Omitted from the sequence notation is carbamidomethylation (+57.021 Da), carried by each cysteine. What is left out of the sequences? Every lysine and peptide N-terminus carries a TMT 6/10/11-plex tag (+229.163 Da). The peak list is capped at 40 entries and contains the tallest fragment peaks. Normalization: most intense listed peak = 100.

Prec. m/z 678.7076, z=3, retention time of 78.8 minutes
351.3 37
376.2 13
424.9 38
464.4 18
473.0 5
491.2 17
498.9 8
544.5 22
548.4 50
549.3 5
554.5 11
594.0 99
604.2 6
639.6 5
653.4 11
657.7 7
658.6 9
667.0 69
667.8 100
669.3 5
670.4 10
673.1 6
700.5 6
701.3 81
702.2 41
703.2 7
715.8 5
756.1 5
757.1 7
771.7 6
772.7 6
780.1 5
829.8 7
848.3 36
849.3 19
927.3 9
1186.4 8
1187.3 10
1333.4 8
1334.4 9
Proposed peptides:
- STGGPGAGLCVFPLDK - 99%
Modified residues: only the fixed ones
Molecular formula: C85[13C]8H150N20[15N]2O26S
Calculated mass: 2033.1021 Da
Precursor mass error: -0.6 ppm
Explained intensity: 74%
Cleavages seen: 9 of 15
From protein: Plexin-B2 (Plxnb2, B2RXS4)
Protein's organism: Mus musculus
Stretches of unproven order: S1-G3, G4-A7, G8-L9
Ions assigned:
- y1, 376.2
- y2, 491.2
- y3, 604.2
- y4, 701.3
- y4++, 351.3
- y5, 848.3
- y5++, 424.9
- y7++, 554.5
- y9++, 639.6
- y13++, 780.1
- b7, 757.1
- b9, 927.3
- b9++, 464.4
- b10++, 544.5
- b11, 1186.4
- b11++, 594.0
- b12, 1333.4
- b12++, 667.8
- b13++, 715.8
- b15++, 829.8
- y2-H2O, 473.0
- b12-H2O++ or b12-NH3++, 658.6
- y4 13C, 702.2
- y5 13C, 849.3

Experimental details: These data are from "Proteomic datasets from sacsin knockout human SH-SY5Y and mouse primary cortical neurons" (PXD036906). Source organism: Mus musculus. Digestion: trypsin. The method of fragmentation was CID. Low-resolution MS/MS; allow 0.5 m/z on fragment masses.